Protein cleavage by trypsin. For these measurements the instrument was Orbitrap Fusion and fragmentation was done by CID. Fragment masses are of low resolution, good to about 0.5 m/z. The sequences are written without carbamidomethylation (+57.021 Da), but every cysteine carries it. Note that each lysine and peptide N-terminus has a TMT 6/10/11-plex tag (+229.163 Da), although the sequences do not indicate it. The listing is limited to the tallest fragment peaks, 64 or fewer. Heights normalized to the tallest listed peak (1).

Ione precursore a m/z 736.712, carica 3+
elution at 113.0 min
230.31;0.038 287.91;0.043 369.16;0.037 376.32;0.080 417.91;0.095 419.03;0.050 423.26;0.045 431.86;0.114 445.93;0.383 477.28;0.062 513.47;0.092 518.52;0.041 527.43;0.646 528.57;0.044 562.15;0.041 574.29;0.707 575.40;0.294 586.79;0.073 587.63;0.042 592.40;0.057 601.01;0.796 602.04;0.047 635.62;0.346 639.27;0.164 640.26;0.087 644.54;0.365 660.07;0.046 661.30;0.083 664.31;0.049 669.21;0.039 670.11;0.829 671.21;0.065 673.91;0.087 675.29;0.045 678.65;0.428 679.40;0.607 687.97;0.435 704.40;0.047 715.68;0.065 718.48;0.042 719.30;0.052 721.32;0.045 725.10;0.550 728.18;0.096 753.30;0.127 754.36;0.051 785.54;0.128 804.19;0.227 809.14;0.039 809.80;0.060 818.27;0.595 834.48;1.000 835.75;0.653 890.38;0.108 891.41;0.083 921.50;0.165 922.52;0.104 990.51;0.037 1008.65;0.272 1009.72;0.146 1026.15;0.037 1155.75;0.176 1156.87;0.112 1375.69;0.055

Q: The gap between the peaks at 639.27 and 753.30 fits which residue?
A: The gap amounts to 114.03; the matching residue is asparagine (N) at residue mass 114.04.

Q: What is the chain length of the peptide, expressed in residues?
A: Peptide length = 14 residues.

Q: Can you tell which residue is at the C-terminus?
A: That is lysine (K).

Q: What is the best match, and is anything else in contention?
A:
  FFDNHYFSSPYPTK 99%

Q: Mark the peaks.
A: {"y1": 376.32, "y2": 477.28, "y3": 574.29, "y3²⁺": 287.91, "y4²⁺": 369.16, "y5": 834.48, "y5²⁺": 417.91, "y6": 921.50, "y7": 1008.65, "y8": 1155.75, "y9²⁺": 660.07, "y11²⁺": 785.54, "b3": 639.27, "b4": 753.30, "b5": 890.38, "b5²⁺": 445.93, "b6²⁺": 527.43, "b7²⁺": 601.01, "b8²⁺": 644.54, "b9²⁺": 687.97, "b11²⁺": 818.27, "y7-H2O": 990.51, "y10²⁺ or b10-NH3²⁺": 728.18, "y3 M+1": 575.40, "b3 M+1": 640.26, "b4 M+1": 754.36, "y6 M+1": 922.52, "y7 M+1": 1009.72, "y8 M+1": 1156.87}

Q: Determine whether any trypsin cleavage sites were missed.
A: Zero.

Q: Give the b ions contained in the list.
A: b3, b4, b5, b6, b7, b8, b9 and b11.